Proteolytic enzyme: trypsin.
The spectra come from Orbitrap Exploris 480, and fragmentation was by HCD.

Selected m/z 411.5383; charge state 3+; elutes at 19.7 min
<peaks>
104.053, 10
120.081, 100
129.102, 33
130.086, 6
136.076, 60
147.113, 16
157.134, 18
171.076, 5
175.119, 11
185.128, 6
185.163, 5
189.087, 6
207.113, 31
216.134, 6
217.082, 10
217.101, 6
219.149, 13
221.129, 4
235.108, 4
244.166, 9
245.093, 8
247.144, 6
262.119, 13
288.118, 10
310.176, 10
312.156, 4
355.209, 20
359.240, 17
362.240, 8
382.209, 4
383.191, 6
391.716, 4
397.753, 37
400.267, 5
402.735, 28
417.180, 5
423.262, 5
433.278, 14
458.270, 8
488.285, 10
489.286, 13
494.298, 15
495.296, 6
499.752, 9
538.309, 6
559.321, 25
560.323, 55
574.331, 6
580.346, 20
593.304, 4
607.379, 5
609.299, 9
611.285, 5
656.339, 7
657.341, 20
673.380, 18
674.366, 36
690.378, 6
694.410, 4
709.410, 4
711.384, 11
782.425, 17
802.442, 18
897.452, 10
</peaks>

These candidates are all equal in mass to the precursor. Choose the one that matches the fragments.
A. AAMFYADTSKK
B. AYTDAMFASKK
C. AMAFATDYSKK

Best fit: B
Looking at matched b and y ions, we get 2 for A, 10 for B and 2 for C.

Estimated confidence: 0.99
Peak annotations:
ion	m/z
imm M	104.053
imm F	120.081
y1-H2O+	129.102
y1-NH3+	130.086
imm Y	136.076
y1+	147.113
a2+	207.113
b2+	235.108
internal TDA	288.118
y3+	362.240
y7++	391.716
y4+	433.278
y9++	499.752
y5+	580.346
y6+	711.384
y7+	782.425
y8+	897.452